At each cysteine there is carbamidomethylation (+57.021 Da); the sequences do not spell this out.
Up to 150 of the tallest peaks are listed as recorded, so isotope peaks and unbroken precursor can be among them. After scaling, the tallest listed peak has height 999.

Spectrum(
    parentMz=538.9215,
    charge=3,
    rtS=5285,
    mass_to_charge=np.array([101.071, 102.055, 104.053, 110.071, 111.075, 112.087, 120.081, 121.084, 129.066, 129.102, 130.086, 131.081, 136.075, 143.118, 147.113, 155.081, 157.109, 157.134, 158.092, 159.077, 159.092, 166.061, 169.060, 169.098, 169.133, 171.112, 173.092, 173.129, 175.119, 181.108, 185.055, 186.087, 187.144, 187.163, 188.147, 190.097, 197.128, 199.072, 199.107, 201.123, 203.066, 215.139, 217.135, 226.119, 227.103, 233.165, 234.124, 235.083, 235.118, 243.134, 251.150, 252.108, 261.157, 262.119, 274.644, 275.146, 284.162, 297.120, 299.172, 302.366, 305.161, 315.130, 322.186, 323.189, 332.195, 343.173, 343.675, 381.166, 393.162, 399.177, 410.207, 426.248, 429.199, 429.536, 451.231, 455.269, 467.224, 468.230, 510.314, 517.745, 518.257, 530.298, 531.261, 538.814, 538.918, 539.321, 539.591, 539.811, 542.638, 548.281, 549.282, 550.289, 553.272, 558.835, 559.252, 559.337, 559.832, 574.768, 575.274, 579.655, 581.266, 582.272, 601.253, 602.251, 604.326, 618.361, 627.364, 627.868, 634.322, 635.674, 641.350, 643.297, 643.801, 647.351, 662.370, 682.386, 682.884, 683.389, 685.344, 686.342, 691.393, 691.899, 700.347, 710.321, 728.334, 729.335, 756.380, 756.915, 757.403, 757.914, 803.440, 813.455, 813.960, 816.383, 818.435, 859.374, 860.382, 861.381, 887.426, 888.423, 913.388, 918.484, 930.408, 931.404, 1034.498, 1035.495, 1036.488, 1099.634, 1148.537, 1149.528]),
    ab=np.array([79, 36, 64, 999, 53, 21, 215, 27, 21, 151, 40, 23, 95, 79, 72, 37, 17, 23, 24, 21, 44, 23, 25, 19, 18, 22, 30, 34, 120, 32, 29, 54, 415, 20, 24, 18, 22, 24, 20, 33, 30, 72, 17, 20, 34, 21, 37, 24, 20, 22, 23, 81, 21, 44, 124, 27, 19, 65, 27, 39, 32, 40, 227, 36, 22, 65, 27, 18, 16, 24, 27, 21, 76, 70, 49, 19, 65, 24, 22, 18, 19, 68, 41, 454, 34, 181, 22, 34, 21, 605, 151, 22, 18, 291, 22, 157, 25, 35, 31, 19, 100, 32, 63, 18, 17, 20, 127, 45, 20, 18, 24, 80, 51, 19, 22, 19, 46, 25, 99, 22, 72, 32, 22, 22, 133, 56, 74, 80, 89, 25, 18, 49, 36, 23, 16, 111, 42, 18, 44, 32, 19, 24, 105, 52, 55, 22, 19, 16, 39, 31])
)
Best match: (+27.99)-TSIHNFMAHPEFR - 0.70; else TS(+27.99)IHNFMAHPEFR - 0.15
The site of the modification is ambiguous.
Precursor neutral mass: 1613.743 Da
Identified fragments (best match):
175.119 → y1
322.186 → y2
451.231 → y3
226.119 → y3++
548.281 → y4
274.644 → y4++
685.344 → y5
343.173 → y5++
756.380 → y6
887.426 → y7
1034.498 → y8
517.745 → y8++
1148.537 → y9
574.768 → y9++
643.297 → y10++
429.199 → y10+++
467.224 → b4
581.266 → b5
728.334 → b6
859.374 → b7
930.408 → b8
157.109 → y1-H2O
158.092 → y1-NH3
305.161 → y2-NH3
531.261 → y4-NH3
199.072 → b2-H2O
710.321 → b6-H2O
913.388 → b8-NH3
102.055 → a1
553.272 → a5
700.347 → a6
538.918 → parent+++
173.129 → int(SI-CO)
199.107 → int(PE-CO)
201.123 → int(SI)
227.103 → int(PE)
234.124 → int(NF-CO)
235.118 → int(HP)
251.150 → int(IH)
252.108 → int(HN)
262.119 → int(NF)
393.162 → int(NFM)
399.177 → int(HNF)
104.053 → imm(M)
110.071 → imm(H)
112.087 → imm(R-NH3)
120.081 → imm(F)
111.075 → imm(H) isotope
121.084 → imm(F) isotope
275.146 → y4++ isotope
323.189 → y2 isotope
343.675 → y5++ isotope
429.536 → y10+++ isotope
468.230 → b4 isotope
549.282 → y4 isotope
550.289 → y4 2nd isotope
575.274 → y9++ isotope
582.272 → b5 isotope
643.801 → y10++ isotope
686.342 → y5 isotope
729.335 → b6 isotope
860.382 → b7 isotope
861.381 → b7 2nd isotope
888.423 → y7 isotope
931.404 → b8 isotope
1035.495 → y8 isotope
1036.488 → y8 2nd isotope
1149.528 → y9 isotope

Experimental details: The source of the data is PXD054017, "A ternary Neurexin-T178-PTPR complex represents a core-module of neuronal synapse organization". Species in the dataset: Mus musculus and Rattus norvegicus. Sample details: material: brain membrane fraction; treatment: none (input membranes); method: Q Exactive HF-X, HCD top25. Cleavage enzyme: trypsin. Ions fragmented via HCD.